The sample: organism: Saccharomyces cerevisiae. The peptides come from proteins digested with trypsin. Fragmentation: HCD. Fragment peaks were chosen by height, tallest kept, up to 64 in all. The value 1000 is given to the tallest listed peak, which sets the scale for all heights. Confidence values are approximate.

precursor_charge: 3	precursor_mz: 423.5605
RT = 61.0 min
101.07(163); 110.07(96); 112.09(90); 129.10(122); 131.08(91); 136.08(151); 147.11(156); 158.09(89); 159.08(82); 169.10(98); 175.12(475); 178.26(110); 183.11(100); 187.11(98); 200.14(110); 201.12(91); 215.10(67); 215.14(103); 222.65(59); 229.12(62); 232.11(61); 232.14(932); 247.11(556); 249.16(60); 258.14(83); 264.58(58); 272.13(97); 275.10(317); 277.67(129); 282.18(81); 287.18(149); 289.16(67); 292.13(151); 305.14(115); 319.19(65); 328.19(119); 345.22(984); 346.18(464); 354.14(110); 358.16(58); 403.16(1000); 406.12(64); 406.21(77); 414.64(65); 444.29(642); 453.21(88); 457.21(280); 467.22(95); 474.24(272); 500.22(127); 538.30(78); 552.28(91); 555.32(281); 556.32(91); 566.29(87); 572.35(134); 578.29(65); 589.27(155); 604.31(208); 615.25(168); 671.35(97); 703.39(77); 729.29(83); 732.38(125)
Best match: LSEHVVPTMQK, 90%
Molecular formula: C55H93N15O17S | Theoretical neutral mass: 1267.6595 Da | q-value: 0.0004 | Precursor neutral mass: 1267.660 Da | Order not fixed by the main ion series: E3-H4, P7-T8, M9-Q10
Explained peaks:
604.31 y5
101.07 imm Q
147.11 y1
129.10 y1-H2O
183.11 b2-H2O
110.07 imm H
467.22 b4
201.12 b2
566.29 b5
258.14 y2-NH3
538.30 a5
406.21 y3
703.39 y6
578.29 y10++